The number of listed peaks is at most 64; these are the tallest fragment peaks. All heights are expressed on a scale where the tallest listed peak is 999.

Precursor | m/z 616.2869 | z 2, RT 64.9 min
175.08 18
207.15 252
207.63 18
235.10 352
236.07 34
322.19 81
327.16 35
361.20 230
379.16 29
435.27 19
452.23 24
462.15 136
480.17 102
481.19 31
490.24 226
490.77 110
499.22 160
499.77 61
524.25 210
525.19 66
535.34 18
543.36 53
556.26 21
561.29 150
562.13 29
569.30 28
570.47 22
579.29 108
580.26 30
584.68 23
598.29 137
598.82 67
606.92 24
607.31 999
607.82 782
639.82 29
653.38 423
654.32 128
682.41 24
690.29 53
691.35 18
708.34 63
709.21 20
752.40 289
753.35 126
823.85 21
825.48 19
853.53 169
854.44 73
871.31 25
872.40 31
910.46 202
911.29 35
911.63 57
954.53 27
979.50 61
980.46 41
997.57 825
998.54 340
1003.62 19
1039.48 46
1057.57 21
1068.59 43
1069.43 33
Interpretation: YASGTVEYWR
ID confidence: 0.99
Runners-up: none found
Elemental formula: C57H78N14O17
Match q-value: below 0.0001
Protein match: Uncharacterized protein (AB1Y20_001520, A0AB34KDY1)
Location: 247-256
Matched peaks:
  175.08 y1
  524.25 y3
  653.38 y4
  752.40 y5
  853.53 y6
  910.46 y7
  997.57 y8
  499.22 y8^2
  1068.59 y9
  235.10 b2
  322.19 b3
  379.16 b4
  480.17 b5
  579.29 b6
  708.34 b7
  871.31 b8
  1057.57 b9
  979.50 y8-H2O
  490.24 y8-H2O^2
  462.15 b5-H2O
  561.29 b6-H2O
  690.29 b7-H2O
  1039.48 b9-H2O
  207.15 a2
  452.23 a5
  361.20 y2 or b4-H2O
  607.31 prec-H2O^2
  481.19 b5 iso1
  525.19 y3 iso1
  562.13 b6-H2O iso1
  580.26 b6 iso1
  654.32 y4 iso1
  709.21 b7 iso1
  753.35 y5 iso1
  854.44 y6 iso1
  911.29 y7 iso1
  998.54 y8 iso1
  1069.43 y9 iso1

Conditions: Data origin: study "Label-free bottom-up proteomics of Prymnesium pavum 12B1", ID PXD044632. Sampled organism(s): Prymnesium parvum. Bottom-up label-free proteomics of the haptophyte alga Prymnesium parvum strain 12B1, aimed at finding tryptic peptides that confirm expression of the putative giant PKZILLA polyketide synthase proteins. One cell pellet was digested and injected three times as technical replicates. Sample details: strain: 12B1; material: lyophilized cell pellet; extract: tryptic peptides (urea/SDS lysate). Proteins were cut into peptides with trypsin. Acquired on Orbitrap Fusion with CID. MS2 resolution: low (0.5 m/z tolerance).